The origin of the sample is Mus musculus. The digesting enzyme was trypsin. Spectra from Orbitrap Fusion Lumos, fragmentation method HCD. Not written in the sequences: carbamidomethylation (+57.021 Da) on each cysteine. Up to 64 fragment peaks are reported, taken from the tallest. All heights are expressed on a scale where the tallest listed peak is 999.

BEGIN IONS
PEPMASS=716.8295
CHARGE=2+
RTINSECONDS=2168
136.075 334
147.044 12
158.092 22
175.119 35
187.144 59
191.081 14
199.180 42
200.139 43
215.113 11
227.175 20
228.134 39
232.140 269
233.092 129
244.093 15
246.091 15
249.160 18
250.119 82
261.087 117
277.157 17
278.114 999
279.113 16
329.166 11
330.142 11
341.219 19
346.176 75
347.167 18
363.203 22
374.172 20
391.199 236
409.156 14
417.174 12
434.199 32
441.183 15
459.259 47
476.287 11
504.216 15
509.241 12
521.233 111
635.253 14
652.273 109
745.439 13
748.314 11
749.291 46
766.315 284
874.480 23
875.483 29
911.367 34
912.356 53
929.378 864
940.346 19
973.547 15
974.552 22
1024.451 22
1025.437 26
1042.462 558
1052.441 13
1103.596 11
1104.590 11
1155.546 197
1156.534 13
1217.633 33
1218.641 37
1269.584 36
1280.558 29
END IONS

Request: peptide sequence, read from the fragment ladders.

Charge 2+ and m/z 716.8295 put the neutral mass of the precursor at 1431.644 Da.

y series, reading in from the C-terminus, initial value water plus a proton (19.018):
y1 175.119: +156.101 = R
y2 232.140: +57.021 = G
y3 347.167: +115.027 = D
y4 434.199: +87.032 = S
y5 521.233: +87.034 = S
y6 652.273: +131.040 = M
y7 766.315: +114.042 = N
y8 929.378: +163.063 = Y
y9 1042.462: +113.084 = L/I
y10 1155.546: +113.084 = L/I
y11 1269.584: +114.038 = N
From the end of the y ladder to the whole peptide (MH+): 163.07 = Y

From a start of one proton (1.007), the b ions read from the N-terminal end:
b2 278.114: +277.107 = a mass that would fit N + Y
b3 391.199: +113.085 = L/I

Peptide matched to the spectrum: YNIIYNMSSDGR, computed mass 1431.645 Da. The mass differences alone cannot distinguish L from I.

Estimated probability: 99%
Fragment ions:
* 175.119 = y1
* 232.140 = y2
* 347.167 = y3
* 434.199 = y4
* 521.233 = y5
* 652.273 = y6
* 766.315 = y7
* 929.378 = y8
* 1042.462 = y9
* 1155.546 = y10
* 1269.584 = y11
* 278.114 = b2
* 391.199 = b3
* 158.092 = y1-NH3
* 215.113 = y2-NH3
* 330.142 = y3-NH3
* 417.174 = y4-NH3
* 749.291 = y7-NH3
* 911.367 = y8-H2O
* 912.356 = y8-NH3
* 1024.451 = y9-H2O
* 1025.437 = y9-NH3
* 261.087 = b2-NH3
* 374.172 = b3-NH3
* 250.119 = a2
* 363.203 = a3
* 199.180 = II-CO internal
* 200.139 = NI-CO internal
* 227.175 = II internal
* 228.134 = NI internal
* 246.091 = NM internal
* 249.160 = IY-CO internal
* 277.157 = IY internal
* 341.219 = NII internal
* 409.156 = YNM internal
* 136.075 = imm. Y